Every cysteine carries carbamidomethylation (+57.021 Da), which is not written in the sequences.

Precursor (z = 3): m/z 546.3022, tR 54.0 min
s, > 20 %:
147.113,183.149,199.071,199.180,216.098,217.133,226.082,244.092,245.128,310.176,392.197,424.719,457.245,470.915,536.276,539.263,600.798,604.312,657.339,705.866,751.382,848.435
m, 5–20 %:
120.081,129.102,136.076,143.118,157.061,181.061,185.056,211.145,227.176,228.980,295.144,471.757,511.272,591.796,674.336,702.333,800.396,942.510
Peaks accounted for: [(800.40, "y6"), (942.51, "y7 +K[+14.0157]"), (471.76, "y7 2+"), (536.28, "y8 2+ +E"), (600.80, "y9 2+ +E"), (657.34, "y10 2+ +L"), (705.87, "y11 2+ +P"), (470.92, "y11 3+"), (227.18, "b2 +LL"), (245.13, "y2-NH3"), (591.80, "y9-H2O 2+"), (199.18, "a2"), (120.08, "imm F"), (136.08, "imm Y")]
What it could be:
1. LLPLEEK[+14.0157]FYEVSR, fairly confident
Mods: methylation on K7 | Molecular formula: C77H121N17O22 | Theoretical neutral mass: 1635.8872 Da | Precursor error: -1.5 ppm | Explained intensity: 38% | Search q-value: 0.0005

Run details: The digestion used trypsin. Acquisition: HCD on Orbitrap Exploris 480.